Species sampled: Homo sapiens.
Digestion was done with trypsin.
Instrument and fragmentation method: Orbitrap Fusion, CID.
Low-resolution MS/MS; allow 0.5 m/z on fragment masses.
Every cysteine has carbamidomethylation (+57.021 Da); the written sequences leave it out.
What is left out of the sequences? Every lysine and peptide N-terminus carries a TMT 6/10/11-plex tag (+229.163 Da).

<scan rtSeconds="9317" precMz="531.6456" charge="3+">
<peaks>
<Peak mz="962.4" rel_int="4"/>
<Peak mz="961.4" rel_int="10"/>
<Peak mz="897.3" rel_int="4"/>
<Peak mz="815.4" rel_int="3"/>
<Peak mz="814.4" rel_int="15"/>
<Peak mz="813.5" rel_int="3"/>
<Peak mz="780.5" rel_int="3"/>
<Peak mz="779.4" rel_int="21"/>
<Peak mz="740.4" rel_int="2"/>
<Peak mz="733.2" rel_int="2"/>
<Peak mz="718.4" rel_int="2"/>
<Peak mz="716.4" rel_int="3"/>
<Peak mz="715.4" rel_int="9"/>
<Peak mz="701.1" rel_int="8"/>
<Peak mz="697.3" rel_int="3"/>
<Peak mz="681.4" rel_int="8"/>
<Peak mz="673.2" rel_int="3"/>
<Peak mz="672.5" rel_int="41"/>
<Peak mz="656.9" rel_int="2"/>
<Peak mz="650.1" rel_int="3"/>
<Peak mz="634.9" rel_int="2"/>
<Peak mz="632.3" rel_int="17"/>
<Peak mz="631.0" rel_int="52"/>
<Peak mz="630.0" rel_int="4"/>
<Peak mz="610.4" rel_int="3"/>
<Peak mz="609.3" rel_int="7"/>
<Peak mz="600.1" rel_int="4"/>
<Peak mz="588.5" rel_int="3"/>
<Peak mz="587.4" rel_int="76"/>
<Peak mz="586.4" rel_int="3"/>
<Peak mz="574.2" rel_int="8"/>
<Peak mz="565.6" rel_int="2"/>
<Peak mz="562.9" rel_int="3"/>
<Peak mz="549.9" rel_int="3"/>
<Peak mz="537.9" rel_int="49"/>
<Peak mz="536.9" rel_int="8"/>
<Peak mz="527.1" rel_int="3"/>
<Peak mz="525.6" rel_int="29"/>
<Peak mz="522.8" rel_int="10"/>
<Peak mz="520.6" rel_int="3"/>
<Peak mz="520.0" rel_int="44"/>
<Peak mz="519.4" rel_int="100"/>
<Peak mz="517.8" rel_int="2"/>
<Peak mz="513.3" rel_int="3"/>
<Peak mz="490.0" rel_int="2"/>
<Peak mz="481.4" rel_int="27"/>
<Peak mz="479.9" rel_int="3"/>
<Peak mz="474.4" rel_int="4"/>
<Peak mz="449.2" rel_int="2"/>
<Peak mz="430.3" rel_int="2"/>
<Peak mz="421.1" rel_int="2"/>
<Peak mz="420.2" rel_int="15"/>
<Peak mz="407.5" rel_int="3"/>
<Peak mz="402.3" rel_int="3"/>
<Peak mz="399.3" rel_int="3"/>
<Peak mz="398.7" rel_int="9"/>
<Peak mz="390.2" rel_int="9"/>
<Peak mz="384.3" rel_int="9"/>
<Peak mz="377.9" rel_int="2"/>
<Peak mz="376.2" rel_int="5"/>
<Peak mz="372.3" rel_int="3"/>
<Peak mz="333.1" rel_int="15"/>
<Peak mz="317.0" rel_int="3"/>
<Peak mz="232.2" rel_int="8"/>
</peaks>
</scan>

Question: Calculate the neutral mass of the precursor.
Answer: 1591.915 Da = 3 × (m/z − 1.00728).

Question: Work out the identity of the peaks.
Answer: y5 519.4 | b9++ 587.4 | b10++ 631.0 | b8++ 537.9 | b11-H2O++ 672.5 | prec-H2O+++ 525.6 | b7++ or y9-H2O++ 481.4 | y7 779.4 | y6 632.3 | b6 814.4 | y3 333.1 | y4 420.2 | y7++ 390.2 | b6-H2O++ 398.7 | b5 715.4 | y2 232.2 | b12-H2O++ 701.1 | b11++ 681.4 | b5 isotope 716.4 | b5-H2O 697.3 | y7 isotope 780.5 | b6 isotope 815.4 | a2 430.3 | y4 isotope 421.1

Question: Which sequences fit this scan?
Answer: DLGVTVFIVSTGR
Estimated probability: 0.99